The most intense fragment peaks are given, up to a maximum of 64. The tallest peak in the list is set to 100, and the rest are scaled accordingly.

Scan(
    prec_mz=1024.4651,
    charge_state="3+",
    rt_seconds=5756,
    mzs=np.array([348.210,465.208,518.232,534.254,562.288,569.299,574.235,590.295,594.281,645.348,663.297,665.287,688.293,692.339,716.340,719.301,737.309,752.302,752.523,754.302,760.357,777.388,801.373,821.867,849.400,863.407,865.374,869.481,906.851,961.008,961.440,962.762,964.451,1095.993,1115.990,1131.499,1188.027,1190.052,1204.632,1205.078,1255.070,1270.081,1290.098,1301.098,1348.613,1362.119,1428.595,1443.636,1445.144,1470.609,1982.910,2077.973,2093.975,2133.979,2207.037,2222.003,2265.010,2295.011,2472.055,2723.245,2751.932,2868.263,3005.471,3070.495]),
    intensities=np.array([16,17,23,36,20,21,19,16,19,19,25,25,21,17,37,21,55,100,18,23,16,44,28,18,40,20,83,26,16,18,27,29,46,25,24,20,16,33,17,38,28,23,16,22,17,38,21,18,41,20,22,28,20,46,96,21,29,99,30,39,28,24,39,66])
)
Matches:
1. TLYDAELSQ[+0.9840]MQSHISDTSVVLSM[+15.9949]DNNR	45%
2. TLYDAELSQMQ[+0.9840]SHISDTSVVLSM[+15.9949]DNNR	40%
3. none of these	15%
Measured neutral mass: 3070.373 Da
Fragment annotation (first sequence): y4 (518.232) | y6 (752.302) | b14-NH3++ (801.373) | y7 (865.374) | b17++ (961.440) | y8 (964.451) | y21++ (1190.052) | y23++ (1290.098) | y12-H2O (1348.613) | b20 (2207.037)

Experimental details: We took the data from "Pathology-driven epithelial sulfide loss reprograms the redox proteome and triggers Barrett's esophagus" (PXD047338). The sample was prepared from Homo sapiens. Conditions of this sample: material: esophageal biopsy. Digestion protease: trypsin. The mass spectrometer was timsTOF Pro 2.